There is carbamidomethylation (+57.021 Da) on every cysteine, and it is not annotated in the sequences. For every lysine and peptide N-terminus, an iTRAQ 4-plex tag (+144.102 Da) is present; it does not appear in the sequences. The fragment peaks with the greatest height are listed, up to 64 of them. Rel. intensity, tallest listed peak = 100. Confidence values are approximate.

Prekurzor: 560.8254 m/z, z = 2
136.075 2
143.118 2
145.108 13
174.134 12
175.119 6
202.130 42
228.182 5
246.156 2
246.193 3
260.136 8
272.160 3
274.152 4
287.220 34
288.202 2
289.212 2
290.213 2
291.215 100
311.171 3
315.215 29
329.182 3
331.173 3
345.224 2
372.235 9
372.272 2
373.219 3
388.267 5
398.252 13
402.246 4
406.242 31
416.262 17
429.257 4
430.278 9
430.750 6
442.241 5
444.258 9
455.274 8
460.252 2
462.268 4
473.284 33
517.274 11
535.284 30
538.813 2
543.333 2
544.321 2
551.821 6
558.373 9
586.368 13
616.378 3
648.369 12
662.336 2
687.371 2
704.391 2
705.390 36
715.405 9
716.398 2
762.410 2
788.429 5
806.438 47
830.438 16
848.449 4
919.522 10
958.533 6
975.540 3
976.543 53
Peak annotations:
ion	m/z
y(1)+	291.22
y(6)+	806.44
b(1)+	202.13
y(5)+	705.39
a(2)+	287.22
b(4)+	473.28
y(2)+	406.24
y(3)+	535.28
b(2)+	315.22
b(3)+	416.26
b(7)+	830.44
whole tag	145.11
b(5)+	586.37
b(3)-H2O+	398.25
a(1)+	174.13
y(4)+	648.37
y(3)-H2O+	517.27
y(7)+	919.52
a(5)+	558.37
b(6)+	715.41
b(4)-H2O+	455.27
precursor-H2O++	551.82
y(6)-H2O+	788.43
a(3)+	388.27
internal ITG	272.16
Match: GITGIEDK
Confidence in the match: 0.99
Chemical formula: C43[13C]6H85N11[15N]2O16; Precursor mass error: -1.5 ppm; Share of listed intensity explained: 74%; Bonds covered: 7 of 7; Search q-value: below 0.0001; Taxon: Mus musculus; Order not shown by the fragments: none

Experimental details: Material from Mus musculus was analysed. Sample conditions: material: sperm; itraq mix: Cmtm4 knockout and wild type. Peptides were generated by digestion with trypsin. Data acquired on Q Exactive.